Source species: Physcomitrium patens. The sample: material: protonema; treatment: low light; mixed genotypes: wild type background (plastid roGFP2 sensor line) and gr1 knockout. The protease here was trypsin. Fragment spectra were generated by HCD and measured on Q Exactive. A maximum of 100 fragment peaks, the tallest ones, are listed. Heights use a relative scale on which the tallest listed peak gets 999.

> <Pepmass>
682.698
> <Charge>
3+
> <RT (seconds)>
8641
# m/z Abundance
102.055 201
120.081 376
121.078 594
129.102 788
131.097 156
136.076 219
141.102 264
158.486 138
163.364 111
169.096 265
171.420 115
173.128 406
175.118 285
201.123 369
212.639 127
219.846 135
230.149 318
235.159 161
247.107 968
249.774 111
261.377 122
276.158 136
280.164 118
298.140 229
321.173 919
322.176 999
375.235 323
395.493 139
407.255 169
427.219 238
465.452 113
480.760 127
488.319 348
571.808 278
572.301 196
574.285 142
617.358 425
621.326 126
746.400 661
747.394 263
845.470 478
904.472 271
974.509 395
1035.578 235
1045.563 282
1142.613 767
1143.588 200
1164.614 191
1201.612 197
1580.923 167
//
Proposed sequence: TKPTVEFTPAEVEELTVR 0.99
Modifications: none
Matched intensity: 40%
Bond coverage: 10 of 17
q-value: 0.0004
From protein: malate dehydrogenase (PHYPA_018230, A0A2K1JH02)
Position in protein: 283-300
Protein's organism: Physcomitrium patens
Observed mass: 2045.072 Da
Ion assignments:
* 102.055 = imm. E
* 120.081 = imm. F
* 175.118 = y1
* 230.149 = b2
* 298.140 = PAE internal
* 375.235 = y3
* 427.219 = PTVE internal
* 488.319 = y4
* 571.808 = y10++
* 574.285 = PTVEF internal
* 617.358 = y5
* 746.400 = y6
* 845.470 = y7
* 904.472 = b8
* 974.509 = y8
* 1045.563 = y9
* 1142.613 = y10
* 1201.612 = b11